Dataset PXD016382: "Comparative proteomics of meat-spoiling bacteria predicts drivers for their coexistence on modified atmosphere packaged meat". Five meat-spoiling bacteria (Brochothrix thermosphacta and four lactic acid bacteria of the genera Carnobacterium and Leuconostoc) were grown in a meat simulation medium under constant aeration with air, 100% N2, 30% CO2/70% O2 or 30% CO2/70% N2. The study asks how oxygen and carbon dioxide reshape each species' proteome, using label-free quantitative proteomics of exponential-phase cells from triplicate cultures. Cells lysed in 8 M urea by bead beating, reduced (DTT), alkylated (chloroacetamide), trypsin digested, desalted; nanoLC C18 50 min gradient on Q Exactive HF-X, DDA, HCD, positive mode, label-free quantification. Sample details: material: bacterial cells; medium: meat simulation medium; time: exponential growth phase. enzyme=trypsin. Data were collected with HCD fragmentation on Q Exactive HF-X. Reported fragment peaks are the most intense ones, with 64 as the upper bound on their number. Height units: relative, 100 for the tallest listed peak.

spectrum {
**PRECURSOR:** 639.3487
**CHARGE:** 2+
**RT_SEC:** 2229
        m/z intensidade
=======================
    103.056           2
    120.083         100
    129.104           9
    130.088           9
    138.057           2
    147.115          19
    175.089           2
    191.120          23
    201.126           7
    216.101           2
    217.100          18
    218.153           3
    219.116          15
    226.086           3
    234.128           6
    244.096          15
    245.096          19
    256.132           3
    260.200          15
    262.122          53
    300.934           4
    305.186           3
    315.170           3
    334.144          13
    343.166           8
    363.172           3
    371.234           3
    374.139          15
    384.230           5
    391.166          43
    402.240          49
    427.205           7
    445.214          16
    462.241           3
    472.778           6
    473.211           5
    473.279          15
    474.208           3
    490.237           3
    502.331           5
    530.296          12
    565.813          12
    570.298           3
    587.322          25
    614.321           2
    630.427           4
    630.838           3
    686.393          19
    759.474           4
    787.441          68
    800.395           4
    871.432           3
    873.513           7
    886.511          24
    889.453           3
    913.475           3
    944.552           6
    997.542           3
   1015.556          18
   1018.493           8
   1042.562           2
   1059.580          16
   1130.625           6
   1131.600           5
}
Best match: FADANEKLEIK (confidence 0.99)
Modifications: none
Molecular formula: C57H92N14O19
Error: +12.9 ppm
Explained intensity: 38%
Backbone bonds with an ion: 10 of 10
Observed mass: 1276.683 Da
What each peak is:
- imm F, 120.083
- y1-18, 129.104
- y1-17, 130.088
- y1, 147.115
- a2, 191.120
- b2, 219.116
- y2, 260.200
- b3, 334.144
- y3-18, 371.234
- y8^2, 472.778
- y4, 502.331
- y9^2, 530.296
- y10^2, 565.813
- y5, 630.427
- parent-17^2, 630.838
- y6, 759.474
- y7, 873.513
- b8, 889.453
- y8, 944.552
- b9, 1018.493
- y9-17, 1042.562
- y9, 1059.580
- y10, 1130.625